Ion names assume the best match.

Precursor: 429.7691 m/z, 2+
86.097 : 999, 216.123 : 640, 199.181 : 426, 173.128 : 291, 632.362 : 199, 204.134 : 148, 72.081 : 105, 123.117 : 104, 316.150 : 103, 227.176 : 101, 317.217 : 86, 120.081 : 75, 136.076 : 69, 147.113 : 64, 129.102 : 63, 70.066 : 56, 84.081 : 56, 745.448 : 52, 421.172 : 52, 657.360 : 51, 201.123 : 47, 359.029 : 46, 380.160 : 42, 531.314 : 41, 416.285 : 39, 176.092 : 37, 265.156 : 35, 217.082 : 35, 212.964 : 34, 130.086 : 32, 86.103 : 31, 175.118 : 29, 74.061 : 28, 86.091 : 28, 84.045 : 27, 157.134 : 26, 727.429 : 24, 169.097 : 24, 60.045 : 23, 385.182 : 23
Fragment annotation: 147.113 = y1 +K; 204.134 = y2 +G; 317.217 = y3 +I; 416.285 = y4 +V; 531.314 = y5 +D; 632.362 = y6 +T; 745.448 = y7 +L; 227.176 = b2 +LL; 129.102 = y1-H2O; 130.086 = y1-NH3; 727.429 = y7-H2O; 199.181 = a2; 217.082 = TD internal; 316.150 = TDV internal; 72.081 = imm V; 74.061 = imm T; 84.081 = imm K-NH3; 86.097 = imm L/I
Match: LLTDVIGK
How sure: 99%
Chemical formula: C39H71N9O12
Calculated monoisotopic mass: 857.5222 Da
Matched intensity: 59%
Bond coverage: 7 of 7
Observed mass: 857.524 Da
Residues whose order the peaks leave open: none

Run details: The sample comes from Bos taurus. Recorded for this sample: strain: German Holstein; material: kidney cortex and medulla; medium: total mixed ration, 15% crude protein. Digest: trypsin. The data come from Q Exactive HF.